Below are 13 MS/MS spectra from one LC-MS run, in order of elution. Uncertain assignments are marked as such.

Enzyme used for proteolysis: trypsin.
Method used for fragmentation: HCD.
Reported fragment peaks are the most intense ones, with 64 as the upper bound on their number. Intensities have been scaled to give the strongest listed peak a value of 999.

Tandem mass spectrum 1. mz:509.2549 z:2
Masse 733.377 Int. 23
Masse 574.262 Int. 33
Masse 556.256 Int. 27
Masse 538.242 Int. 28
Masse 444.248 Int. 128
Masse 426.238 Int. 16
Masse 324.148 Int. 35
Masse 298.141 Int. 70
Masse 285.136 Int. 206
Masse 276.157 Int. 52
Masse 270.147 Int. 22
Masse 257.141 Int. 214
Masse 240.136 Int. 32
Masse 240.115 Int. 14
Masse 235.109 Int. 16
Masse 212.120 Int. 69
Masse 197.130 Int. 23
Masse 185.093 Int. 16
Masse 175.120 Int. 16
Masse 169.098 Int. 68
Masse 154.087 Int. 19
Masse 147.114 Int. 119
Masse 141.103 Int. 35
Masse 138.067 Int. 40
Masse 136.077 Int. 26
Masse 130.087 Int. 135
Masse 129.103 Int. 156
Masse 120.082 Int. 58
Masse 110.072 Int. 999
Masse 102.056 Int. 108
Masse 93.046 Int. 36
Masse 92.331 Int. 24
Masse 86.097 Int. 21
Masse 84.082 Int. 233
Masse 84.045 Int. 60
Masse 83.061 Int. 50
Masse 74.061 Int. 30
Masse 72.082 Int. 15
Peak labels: {"147.114": "y1 +K", "276.157": "y2 +E", "444.248": "y4 +PA", "733.377": "y7 +STT", "285.136": "b2 +HF", "574.262": "b5 +STT", "129.103": "y1-H2O", "130.087": "y1-NH3", "426.238": "y4-H2O", "556.256": "b5-H2O", "257.141": "a2", "141.103": "int PA-CO", "169.098": "int PA", "235.109": "int FS", "270.147": "int TPA", "298.141": "int PAE", "74.061": "imm(T)", "84.045": "imm(E-H2O)", "84.082": "imm(K-NH3)", "102.056": "imm(E)", "110.072": "imm(H)", "120.082": "imm(F)"}
Top candidate: HFSTTPAEK
Conf.: 0.99
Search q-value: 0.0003
Residues the ladder does not order: H1-F2, S3-T5, P6-A7

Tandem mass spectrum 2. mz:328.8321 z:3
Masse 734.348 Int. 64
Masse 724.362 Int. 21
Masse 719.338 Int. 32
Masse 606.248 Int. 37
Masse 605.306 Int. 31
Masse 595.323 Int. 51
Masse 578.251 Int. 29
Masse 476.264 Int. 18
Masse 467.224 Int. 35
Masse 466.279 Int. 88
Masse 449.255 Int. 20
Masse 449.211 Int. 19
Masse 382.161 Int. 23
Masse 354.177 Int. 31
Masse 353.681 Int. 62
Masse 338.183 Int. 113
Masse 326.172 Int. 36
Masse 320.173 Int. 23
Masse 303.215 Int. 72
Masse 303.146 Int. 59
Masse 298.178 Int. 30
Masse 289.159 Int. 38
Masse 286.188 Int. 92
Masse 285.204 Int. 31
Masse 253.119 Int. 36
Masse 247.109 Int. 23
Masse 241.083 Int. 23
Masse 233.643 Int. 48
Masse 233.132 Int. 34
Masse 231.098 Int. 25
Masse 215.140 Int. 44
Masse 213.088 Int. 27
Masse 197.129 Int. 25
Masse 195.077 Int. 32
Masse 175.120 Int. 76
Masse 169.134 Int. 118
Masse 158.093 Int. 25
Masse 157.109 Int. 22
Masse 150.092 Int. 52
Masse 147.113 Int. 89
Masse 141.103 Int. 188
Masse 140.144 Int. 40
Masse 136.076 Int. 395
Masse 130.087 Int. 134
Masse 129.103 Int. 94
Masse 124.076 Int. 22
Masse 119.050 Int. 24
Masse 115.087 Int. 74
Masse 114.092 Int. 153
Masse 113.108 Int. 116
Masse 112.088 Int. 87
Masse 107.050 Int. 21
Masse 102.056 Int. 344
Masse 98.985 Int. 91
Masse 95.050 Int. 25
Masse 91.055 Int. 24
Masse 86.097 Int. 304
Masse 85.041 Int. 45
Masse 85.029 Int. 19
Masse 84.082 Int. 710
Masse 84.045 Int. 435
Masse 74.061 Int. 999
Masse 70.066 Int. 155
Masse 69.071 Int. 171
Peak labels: {"147.113": "y1 +K", "74.061": "y1^2", "303.215": "y2 +R", "466.279": "y3 +Y", "233.643": "y3^2", "595.323": "y4 +E", "724.362": "y5 +E", "129.103": "y1-H2O", "130.087": "y1-NH3", "285.204": "y2-H2O", "286.188": "y2-NH3", "449.255": "y3-NH3", "289.159": "y4-H2O^2", "353.681": "y5-H2O^2", "197.129": "b2-CH4SO", "326.172": "b3-CH4SO", "233.132": "a2", "84.045": "imm(E-H2O)", "84.082": "imm(K-NH3)", "86.097": "imm(L/I)", "102.056": "imm(E)", "112.088": "imm(R-NH3)", "136.076": "imm(Y)"}
Top candidate: M[Oxidation]LEEYRK
Conf.: 0.99
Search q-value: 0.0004
Residues the ladder does not order: M1-L2

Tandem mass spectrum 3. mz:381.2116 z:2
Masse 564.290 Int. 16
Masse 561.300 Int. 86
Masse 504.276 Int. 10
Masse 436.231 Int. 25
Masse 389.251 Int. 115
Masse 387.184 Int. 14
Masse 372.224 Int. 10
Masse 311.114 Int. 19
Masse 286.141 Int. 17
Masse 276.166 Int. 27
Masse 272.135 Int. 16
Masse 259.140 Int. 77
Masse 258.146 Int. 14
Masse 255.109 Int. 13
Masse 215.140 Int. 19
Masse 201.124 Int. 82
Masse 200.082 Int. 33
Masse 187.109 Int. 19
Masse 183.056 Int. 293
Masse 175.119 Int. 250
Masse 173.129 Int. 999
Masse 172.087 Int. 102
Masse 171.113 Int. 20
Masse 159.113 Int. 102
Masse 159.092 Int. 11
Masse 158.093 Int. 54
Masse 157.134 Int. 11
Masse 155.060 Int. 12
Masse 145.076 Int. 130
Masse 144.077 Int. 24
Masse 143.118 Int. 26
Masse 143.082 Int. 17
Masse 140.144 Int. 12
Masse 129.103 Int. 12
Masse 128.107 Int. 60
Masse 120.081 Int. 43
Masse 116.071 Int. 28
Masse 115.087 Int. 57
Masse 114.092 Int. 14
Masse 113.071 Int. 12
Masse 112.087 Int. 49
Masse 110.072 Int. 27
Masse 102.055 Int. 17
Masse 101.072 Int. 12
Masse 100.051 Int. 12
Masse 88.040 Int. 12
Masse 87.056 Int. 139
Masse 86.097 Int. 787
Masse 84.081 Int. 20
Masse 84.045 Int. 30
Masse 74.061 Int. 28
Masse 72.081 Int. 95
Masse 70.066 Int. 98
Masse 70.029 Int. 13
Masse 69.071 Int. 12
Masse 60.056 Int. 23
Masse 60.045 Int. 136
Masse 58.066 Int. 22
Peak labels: {"175.119": "y1 +R", "276.166": "y2 +T", "389.251": "y3 +I", "504.276": "y4 +D", "561.300": "y5 +G", "201.124": "b2 +SL", "258.146": "b3 +G", "158.093": "y1-NH3", "259.140": "y2-NH3", "372.224": "y3-NH3", "60.045": "a1", "173.129": "a2", "143.118": "int LG-CO", "171.113": "int LG", "215.140": "int IT", "286.141": "int LGD", "74.061": "imm(T)", "86.097": "imm(L/I)", "88.040": "imm(D)", "112.087": "imm(R-NH3)"}
Top candidate: SLGDITR
Conf.: 0.95
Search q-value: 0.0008
Residues the ladder does not order: S1-L2

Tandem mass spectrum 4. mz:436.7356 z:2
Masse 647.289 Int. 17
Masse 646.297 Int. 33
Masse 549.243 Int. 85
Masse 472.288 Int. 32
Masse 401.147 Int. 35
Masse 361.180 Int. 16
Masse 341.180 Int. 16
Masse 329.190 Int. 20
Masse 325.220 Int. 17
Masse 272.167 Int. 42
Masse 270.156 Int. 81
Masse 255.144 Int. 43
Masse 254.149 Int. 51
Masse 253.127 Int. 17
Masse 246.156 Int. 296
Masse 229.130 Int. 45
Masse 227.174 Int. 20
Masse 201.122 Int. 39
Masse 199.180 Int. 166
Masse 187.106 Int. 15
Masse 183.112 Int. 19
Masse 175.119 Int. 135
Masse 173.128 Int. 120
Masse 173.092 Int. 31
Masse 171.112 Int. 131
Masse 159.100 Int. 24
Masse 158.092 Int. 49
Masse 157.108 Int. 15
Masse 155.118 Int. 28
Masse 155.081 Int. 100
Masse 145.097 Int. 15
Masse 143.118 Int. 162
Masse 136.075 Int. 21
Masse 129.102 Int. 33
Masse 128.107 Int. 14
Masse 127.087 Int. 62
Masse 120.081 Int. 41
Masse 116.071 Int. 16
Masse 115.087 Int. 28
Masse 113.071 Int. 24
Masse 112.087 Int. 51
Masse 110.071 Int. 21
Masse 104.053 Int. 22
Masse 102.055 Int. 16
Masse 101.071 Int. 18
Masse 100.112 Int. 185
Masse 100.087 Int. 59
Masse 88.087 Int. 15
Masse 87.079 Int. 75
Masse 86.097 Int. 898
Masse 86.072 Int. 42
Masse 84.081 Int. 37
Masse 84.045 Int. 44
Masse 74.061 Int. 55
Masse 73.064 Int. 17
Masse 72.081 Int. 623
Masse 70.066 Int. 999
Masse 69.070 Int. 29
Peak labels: {"175.119": "y1 +R", "246.156": "y2 +A", "361.180": "y3 +D", "549.243": "y5 +GM", "646.297": "y6 +P", "227.174": "b2 +IL", "157.108": "y1-H2O", "158.092": "y1-NH3", "229.130": "y2-NH3", "199.180": "a2", "127.087": "int PG-CO", "155.081": "int PG", "401.147": "int PGMD", "70.066": "imm(P)", "86.097": "imm(L/I)", "104.053": "imm(M)", "112.087": "imm(R-NH3)"}
Top candidate: ILPGMDAR
Conf.: 0.65

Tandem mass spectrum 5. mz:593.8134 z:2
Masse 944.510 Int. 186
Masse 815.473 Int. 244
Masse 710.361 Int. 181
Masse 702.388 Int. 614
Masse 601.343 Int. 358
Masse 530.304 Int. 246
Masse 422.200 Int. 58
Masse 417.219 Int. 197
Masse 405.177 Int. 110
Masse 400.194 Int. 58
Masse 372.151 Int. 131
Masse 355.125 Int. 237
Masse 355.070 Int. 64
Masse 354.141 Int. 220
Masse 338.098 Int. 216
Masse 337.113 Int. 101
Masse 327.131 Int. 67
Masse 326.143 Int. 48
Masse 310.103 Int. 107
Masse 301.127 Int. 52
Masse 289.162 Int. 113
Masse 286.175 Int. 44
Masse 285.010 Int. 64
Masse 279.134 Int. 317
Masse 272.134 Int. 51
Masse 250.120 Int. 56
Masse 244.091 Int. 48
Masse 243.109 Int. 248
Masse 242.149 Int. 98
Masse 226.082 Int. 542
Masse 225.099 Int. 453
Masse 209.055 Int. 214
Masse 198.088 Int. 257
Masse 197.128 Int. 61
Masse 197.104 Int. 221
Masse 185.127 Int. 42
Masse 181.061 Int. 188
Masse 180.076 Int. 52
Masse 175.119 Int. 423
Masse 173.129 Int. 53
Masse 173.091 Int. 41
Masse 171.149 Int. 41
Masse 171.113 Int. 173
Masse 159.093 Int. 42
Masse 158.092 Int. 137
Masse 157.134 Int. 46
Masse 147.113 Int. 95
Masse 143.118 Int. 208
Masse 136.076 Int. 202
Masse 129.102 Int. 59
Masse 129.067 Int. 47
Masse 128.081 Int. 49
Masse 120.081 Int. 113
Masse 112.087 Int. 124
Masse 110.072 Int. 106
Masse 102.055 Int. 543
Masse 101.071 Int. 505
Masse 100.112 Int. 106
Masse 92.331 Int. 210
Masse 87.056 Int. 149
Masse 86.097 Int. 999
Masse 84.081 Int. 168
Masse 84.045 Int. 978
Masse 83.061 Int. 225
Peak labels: {"175.119": "y1 +R", "289.162": "y2 +N", "417.219": "y3 +Q", "530.304": "y4 +L", "601.343": "y5 +A", "702.388": "y6 +T", "815.473": "y7 +L", "944.510": "y8 +E", "243.109": "b2 +QN", "372.151": "b3 +E", "158.092": "y1-NH3", "272.134": "y2-NH3", "400.194": "y3-NH3", "225.099": "b2-H2O", "226.082": "b2-NH3", "354.141": "b3-H2O", "355.125": "b3-NH3", "101.071": "a1", "157.134": "int AL-CO", "173.091": "int TA", "185.127": "int AL", "242.149": "int LQ", "244.091": "int NE", "286.175": "int LTA", "84.045": "imm(E-H2O)", "86.097": "imm(L/I)", "87.056": "imm(N)", "102.055": "imm(E)", "112.087": "imm(R-NH3)"}
Top candidate: QNELTALQNR
Conf.: 0.99
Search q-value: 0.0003
Residues the ladder does not order: Q1-N2

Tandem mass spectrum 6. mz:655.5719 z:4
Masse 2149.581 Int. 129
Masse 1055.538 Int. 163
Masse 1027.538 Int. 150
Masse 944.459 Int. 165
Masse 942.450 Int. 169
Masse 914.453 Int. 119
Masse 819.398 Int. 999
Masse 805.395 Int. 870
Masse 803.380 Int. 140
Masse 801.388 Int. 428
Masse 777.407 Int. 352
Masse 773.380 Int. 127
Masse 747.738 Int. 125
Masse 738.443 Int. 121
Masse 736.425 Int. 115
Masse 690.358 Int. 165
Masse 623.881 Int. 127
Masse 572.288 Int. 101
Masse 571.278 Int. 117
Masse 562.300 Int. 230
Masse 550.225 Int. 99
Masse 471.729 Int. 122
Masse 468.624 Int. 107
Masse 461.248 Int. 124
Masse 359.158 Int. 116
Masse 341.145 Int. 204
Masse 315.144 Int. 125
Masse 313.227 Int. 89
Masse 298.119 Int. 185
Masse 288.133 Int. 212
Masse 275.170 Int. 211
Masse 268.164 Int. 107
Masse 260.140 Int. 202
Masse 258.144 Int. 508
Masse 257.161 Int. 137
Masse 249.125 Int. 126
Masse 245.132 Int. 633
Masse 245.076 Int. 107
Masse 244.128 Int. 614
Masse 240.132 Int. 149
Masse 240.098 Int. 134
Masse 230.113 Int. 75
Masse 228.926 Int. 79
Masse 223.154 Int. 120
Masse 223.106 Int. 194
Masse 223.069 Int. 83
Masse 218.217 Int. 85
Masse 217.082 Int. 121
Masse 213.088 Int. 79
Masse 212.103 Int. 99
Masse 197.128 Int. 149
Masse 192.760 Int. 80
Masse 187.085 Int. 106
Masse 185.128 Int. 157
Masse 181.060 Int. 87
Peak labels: {"275.170": "y2 +QK", "461.248": "y3 +W", "562.300": "y4 +T", "690.358": "y5 +Q", "819.398": "y6 +E", "245.076": "b2 +DE", "571.278": "b5 +GLR", "805.395": "b7 +PH", "942.450": "b8 +H", "471.729": "b8^2", "1055.538": "b9 +I", "257.161": "y2-H2O", "258.144": "y2-NH3", "801.388": "y6-H2O", "217.082": "a2", "914.453": "a8", "1027.538": "a9", "197.128": "int PV", "212.103": "int NP", "230.113": "int QT", "260.140": "int TW-CO", "288.133": "int TW", "315.144": "int WQ", "341.145": "int EQT-H2O", "359.158": "int EQT"}
Top candidate: DEGLRPHHIQSYGNPVEQTWQK
Conf.: 0.90
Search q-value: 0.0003
Residues the ladder does not order: D1-E2, G3-R5, P6-H7, Q10-V16, Q21-K22

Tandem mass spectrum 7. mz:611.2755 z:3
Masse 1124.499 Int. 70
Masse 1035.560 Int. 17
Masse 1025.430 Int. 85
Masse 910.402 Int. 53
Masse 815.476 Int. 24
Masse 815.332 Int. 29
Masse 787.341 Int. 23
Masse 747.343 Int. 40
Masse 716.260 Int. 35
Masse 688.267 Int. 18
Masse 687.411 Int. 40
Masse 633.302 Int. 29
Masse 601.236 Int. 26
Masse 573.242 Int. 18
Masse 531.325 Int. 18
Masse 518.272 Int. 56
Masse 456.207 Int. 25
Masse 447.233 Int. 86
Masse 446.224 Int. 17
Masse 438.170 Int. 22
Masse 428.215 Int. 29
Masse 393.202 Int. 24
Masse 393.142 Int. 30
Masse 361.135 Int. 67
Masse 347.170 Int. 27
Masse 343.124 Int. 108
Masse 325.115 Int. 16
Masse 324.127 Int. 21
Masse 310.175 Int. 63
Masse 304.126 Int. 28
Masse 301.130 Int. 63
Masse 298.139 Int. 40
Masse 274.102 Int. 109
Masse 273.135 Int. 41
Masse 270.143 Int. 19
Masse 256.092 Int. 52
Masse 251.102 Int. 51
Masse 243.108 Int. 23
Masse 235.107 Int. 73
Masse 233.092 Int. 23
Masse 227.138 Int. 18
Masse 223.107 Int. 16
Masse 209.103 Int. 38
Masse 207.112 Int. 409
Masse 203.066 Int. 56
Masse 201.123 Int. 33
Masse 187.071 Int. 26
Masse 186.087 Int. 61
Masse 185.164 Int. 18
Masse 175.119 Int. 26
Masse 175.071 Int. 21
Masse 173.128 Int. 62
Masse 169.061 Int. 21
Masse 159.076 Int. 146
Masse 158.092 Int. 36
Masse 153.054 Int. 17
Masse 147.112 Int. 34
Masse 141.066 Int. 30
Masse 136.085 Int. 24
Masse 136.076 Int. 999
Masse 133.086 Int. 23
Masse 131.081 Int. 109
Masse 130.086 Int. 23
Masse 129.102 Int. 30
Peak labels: {"147.112": "y1 +K", "310.175": "y2 +Y", "447.233": "y3 +H", "518.272": "y4 +A", "633.302": "y5 +D", "747.343": "y6 +N", "910.402": "y7 +Y", "1025.430": "y8 +D", "1124.499": "y9 +V", "235.107": "b2 +AY", "129.102": "y1-H2O", "130.086": "y1-NH3", "304.126": "b3-H2O", "207.112": "a2", "131.081": "int SA-CO", "141.066": "int SA-H2O", "159.076": "int SA", "173.128": "int SI-CO", "175.071": "int DS-CO", "187.071": "int AD", "201.123": "int SI", "203.066": "int DS", "209.103": "int AH", "223.107": "int YS-CO", "233.092": "int YS-H2O", "251.102": "int YS", "256.092": "int SAD-H2O", "273.135": "int HY-CO", "274.102": "int SAD", "301.130": "int HY", "324.127": "int DAH", "361.135": "int SADS", "393.142": "int DYN", "438.170": "int NDAH", "136.076": "imm(Y)"}
Top candidate: AYSADSIVDYNDAHYK
Conf.: 0.99
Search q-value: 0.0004
Residues the ladder does not order: A1-Y2, S3-I7

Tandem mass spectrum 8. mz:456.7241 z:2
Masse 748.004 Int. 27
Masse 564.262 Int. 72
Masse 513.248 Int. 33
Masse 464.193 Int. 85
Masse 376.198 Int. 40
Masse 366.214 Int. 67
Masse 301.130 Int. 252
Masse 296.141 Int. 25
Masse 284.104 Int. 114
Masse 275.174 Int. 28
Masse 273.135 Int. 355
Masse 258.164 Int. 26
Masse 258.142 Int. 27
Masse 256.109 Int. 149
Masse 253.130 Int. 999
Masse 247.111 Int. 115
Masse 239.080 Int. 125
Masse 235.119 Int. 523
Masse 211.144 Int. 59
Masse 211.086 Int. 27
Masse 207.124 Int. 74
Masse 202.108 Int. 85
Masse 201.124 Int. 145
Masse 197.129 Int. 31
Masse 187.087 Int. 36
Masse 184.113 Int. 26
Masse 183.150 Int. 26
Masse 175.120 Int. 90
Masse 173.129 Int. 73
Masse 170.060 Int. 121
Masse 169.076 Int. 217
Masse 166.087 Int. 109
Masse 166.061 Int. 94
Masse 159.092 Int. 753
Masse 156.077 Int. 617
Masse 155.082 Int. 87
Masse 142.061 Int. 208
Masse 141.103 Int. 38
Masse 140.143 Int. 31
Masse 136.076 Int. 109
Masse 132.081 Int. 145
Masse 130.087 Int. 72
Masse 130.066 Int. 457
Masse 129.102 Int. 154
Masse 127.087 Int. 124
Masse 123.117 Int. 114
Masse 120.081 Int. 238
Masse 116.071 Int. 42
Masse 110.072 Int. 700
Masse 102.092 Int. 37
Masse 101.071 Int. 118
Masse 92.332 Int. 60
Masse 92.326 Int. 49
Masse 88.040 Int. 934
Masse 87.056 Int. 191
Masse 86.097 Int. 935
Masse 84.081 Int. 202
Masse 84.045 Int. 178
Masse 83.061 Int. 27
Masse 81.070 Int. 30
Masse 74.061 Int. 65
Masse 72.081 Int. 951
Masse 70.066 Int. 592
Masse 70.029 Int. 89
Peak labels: no ion series assigned
Top candidate: no peptide assigned

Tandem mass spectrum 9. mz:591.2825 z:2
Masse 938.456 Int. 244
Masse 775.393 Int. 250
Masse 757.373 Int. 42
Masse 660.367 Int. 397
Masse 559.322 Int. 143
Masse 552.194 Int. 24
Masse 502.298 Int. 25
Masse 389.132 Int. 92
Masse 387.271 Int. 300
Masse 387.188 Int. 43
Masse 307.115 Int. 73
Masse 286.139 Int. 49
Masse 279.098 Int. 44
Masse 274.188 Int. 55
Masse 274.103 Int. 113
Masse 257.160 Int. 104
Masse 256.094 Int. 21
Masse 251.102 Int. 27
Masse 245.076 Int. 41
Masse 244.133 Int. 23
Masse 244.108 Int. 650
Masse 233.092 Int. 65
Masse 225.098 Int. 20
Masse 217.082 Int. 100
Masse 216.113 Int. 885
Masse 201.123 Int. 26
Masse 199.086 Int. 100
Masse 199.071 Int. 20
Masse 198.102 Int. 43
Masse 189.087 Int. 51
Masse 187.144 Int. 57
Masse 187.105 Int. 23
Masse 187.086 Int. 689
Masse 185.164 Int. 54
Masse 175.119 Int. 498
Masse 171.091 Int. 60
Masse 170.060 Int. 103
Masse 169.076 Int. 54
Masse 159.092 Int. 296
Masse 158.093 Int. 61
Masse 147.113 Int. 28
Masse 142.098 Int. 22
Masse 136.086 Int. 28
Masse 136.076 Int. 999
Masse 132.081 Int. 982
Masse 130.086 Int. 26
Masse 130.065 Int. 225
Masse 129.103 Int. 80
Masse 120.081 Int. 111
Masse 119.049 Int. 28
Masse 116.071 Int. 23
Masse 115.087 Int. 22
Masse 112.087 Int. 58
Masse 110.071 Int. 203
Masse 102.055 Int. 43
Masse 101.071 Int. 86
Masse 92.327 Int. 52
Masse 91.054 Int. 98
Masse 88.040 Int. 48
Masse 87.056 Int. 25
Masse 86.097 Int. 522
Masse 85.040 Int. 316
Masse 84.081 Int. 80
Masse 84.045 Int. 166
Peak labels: {"175.119": "y1 +R", "274.188": "y2 +V", "387.271": "y3 +I", "502.298": "y4 +D", "559.322": "y5 +G", "660.367": "y6 +T", "775.393": "y7 +D", "938.456": "y8 +Y", "244.108": "b2 +GW", "158.093": "y1-NH3", "257.160": "y2-NH3", "216.113": "a2", "189.087": "int DT-CO", "199.071": "int DT-H2O", "217.082": "int DT", "251.102": "int YD-CO", "256.094": "int DTG-H2O", "274.103": "int DTG", "279.098": "int YD", "286.139": "int GDI", "387.188": "int TGDI", "389.132": "int DTGD", "86.097": "imm(L/I)", "88.040": "imm(D)", "112.087": "imm(R-NH3)", "136.076": "imm(Y)", "159.092": "imm(W)"}
Top candidate: GWYDTGDIVR
Conf.: 0.99
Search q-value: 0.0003
Residues the ladder does not order: G1-W2

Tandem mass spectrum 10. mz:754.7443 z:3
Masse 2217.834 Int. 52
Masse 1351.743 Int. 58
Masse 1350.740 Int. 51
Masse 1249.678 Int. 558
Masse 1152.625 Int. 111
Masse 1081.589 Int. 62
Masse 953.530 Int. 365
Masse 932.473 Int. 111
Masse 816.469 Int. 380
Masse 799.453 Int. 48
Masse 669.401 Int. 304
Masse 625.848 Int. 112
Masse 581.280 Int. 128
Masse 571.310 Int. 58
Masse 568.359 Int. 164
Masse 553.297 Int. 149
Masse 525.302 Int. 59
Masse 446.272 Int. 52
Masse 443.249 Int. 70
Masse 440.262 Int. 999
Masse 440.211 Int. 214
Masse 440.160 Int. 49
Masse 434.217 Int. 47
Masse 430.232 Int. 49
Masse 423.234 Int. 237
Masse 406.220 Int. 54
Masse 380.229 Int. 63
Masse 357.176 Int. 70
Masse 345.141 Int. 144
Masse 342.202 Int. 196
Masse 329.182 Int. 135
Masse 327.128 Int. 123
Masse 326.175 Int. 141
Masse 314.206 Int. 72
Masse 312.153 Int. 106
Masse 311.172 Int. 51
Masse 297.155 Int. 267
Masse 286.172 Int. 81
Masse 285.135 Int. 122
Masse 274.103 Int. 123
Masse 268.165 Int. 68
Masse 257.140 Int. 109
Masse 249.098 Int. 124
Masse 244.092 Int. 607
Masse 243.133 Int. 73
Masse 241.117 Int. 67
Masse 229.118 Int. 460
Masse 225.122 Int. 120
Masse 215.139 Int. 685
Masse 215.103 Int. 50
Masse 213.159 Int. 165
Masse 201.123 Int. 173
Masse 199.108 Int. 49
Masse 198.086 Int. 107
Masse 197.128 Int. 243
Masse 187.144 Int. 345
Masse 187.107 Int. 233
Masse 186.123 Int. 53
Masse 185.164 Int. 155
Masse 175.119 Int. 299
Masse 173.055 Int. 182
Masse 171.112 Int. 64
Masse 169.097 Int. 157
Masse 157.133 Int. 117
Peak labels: {"175.119": "y1 +R", "440.262": "y4 +PPA", "568.359": "y5 +K", "669.401": "y6 +T", "816.469": "y7 +F", "953.530": "y8 +H", "1081.589": "y9 +Q", "1152.625": "y10 +A", "1249.678": "y11 +P", "1350.740": "y12 +T", "173.055": "b2 +GD", "244.092": "b3 +A", "357.176": "b4 +L", "571.310": "b6 +TL", "423.234": "y4-NH3", "799.453": "y7-NH3", "440.211": "b5-H2O", "553.297": "b6-H2O", "329.182": "a4", "169.097": "int PA", "171.112": "int TP-CO", "185.164": "int LV-CO", "187.144": "int LT-CO", "197.128": "int LT-H2O", "199.108": "int TP", "201.123": "int VE-CO", "213.159": "int LV", "215.139": "int LT", "225.122": "int EL-H2O", "229.118": "int VE", "243.133": "int EL", "257.140": "int HF-CO", "285.135": "int HF", "297.155": "int PAQ", "314.206": "int TLV", "342.202": "int LVE", "434.217": "int PAQH", "443.249": "int TLVE", "581.280": "int PAQHF", "1351.743": "y12 M+1"}
Top candidate: GDALTLVELTPAQHFTKPPAR
Conf.: 0.99
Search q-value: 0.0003
Residues the ladder does not order: G1-D2, T5-L6, V7-L9, P18-A20

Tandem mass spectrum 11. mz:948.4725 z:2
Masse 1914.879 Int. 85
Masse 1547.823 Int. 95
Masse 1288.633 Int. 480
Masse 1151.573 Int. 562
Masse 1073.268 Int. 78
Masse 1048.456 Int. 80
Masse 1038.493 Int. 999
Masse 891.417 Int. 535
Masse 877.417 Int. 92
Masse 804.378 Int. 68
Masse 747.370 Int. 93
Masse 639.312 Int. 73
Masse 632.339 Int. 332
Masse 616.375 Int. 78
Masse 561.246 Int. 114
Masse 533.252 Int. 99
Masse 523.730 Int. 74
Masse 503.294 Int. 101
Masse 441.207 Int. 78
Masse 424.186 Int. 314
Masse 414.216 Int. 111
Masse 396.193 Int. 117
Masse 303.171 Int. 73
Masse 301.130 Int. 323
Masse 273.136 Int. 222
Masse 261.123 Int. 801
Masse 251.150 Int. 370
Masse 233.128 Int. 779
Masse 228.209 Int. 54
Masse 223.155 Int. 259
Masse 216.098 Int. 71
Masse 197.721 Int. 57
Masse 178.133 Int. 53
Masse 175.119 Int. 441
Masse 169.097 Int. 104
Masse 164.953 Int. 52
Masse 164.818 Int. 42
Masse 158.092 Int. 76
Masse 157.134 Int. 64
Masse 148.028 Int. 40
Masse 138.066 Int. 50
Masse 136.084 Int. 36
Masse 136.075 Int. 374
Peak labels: {"175.119": "y1 +R", "503.294": "y4 +LSQ", "632.339": "y5 +E", "747.370": "y6 +D", "891.417": "y8 +GS", "1038.493": "y9 +F", "1151.573": "y10 +L", "1288.633": "y11 +H", "158.092": "y1-NH3", "157.134": "a2", "169.097": "int AP", "216.098": "int SQ", "223.155": "int HL-CO", "233.128": "int PY-CO", "251.150": "int HL", "261.123": "int PY", "273.136": "int YH-CO", "301.130": "int YH", "414.216": "int YHL", "424.186": "int PYY", "561.246": "int PYYH", "136.075": "imm(Y)"}
Top candidate: IAPYYHLFGSDELSQR
Conf.: 0.99
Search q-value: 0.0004
Residues the ladder does not order: I1-Y5, G9-S10, L13-Q15

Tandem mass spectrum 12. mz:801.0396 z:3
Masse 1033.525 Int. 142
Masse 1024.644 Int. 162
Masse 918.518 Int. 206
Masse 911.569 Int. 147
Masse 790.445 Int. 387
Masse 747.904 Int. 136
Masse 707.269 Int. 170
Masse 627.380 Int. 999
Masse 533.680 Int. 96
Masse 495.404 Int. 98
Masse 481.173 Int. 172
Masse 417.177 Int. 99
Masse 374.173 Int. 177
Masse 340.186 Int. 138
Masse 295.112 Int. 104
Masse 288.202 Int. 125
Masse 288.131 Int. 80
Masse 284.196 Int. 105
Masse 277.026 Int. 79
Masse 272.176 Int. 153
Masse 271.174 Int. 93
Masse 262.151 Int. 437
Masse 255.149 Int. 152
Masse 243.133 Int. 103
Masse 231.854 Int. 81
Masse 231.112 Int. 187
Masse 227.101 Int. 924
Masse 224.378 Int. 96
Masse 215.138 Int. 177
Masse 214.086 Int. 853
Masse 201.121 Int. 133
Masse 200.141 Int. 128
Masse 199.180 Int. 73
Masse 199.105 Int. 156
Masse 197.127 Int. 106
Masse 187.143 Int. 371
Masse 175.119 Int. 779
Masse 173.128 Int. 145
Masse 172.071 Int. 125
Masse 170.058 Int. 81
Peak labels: {"175.119": "y1 +R", "288.202": "y2 +L", "627.380": "y5 +PEI", "790.445": "y6 +Y", "1033.525": "y8 +DQ", "295.112": "b2 +FM[Oxidation]", "481.173": "b4 +GE", "707.269": "b6 +PE", "271.174": "y2-NH3", "231.112": "b2-CH4SO", "288.131": "b3-CH4SO", "417.177": "b4-CH4SO", "340.186": "int PEI", "374.173": "int PEF"}
Top candidate: FM[Oxidation]GEPEFTIDNADQYPEILR
Conf.: 0.90
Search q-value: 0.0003
Residues the ladder does not order: F1-M2, G3-E4, P5-E6, F7-A12, D13-Q14, P16-I18

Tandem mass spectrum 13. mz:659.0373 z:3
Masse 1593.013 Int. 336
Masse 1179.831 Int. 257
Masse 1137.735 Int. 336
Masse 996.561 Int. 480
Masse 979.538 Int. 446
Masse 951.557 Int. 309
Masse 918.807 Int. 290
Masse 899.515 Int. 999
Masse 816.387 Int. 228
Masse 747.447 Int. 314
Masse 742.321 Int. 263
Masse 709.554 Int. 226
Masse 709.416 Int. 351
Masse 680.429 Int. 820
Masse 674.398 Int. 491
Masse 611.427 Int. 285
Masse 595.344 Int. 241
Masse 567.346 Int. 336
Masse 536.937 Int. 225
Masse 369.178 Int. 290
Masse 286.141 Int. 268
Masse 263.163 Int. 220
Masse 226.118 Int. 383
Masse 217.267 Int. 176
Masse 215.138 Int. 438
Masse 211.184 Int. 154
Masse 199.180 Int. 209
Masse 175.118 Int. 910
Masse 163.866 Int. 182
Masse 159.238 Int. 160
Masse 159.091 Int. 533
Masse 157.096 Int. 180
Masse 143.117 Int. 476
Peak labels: {"175.118": "y1 +R", "674.398": "y5", "899.515": "y7 +PQ", "996.561": "y8 +P", "157.096": "b2 +GV", "369.178": "b4 +DP", "979.538": "b9", "159.091": "imm(W)"}
Top candidate: GVDPMRPLLPPQSLWLR
Conf.: 0.90
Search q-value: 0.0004
Residues the ladder does not order: G1-V2, D3-P4, M5-L9, P11-Q12, S13-L16